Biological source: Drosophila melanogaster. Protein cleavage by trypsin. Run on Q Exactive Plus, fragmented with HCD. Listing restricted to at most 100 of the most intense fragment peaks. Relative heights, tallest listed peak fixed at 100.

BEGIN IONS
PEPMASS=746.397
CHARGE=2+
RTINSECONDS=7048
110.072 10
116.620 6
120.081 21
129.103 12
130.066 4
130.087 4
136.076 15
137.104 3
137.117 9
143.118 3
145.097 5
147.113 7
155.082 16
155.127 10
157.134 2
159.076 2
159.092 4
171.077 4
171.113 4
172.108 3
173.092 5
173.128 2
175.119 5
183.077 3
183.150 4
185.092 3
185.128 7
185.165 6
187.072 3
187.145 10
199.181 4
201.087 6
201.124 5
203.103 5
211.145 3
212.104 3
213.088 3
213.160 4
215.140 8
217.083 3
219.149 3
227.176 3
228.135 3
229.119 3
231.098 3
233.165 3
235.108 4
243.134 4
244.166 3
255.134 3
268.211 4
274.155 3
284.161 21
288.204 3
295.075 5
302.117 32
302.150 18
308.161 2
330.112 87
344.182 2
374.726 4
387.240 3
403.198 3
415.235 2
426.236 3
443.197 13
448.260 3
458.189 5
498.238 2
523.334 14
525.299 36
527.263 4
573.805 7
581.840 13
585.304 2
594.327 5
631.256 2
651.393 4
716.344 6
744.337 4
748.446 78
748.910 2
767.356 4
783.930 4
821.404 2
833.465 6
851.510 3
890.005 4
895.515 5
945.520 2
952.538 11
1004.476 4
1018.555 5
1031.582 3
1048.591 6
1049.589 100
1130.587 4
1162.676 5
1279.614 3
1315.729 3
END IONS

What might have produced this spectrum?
{"TC(nem)LPGFPGAPSAIK(+8)": 0.99}

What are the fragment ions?
120.08 = imm. F, 137.12 = y1-H2O, 155.08 = internal PG, 155.13 = y1, 157.13 = internal AI-CO, 159.08 = internal SA, 183.15 = internal LP-CO, 185.09 = internal PS, 185.13 = internal AI, 211.15 = internal LP, 268.21 = y2, 302.12 = a2, 302.15 = internal PGF, 330.11 = b2, 374.73 = y8²⁺, 415.24 = internal LPGF, 443.20 = b3, 448.26 = y9²⁺, 523.33 = y5, 525.30 = y11²⁺, 527.26 = internal PGFPGA, 581.84 = y12²⁺, 651.39 = y7, 716.34 = a6, 744.34 = b6, 748.45 = y8, 895.52 = y9, 952.54 = y10, 1031.58 = y11-H2O, 1049.59 = y11, 1162.68 = y12

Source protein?
Host cell factor (Hcf, Q9V4C8), residues 1338 to 1351.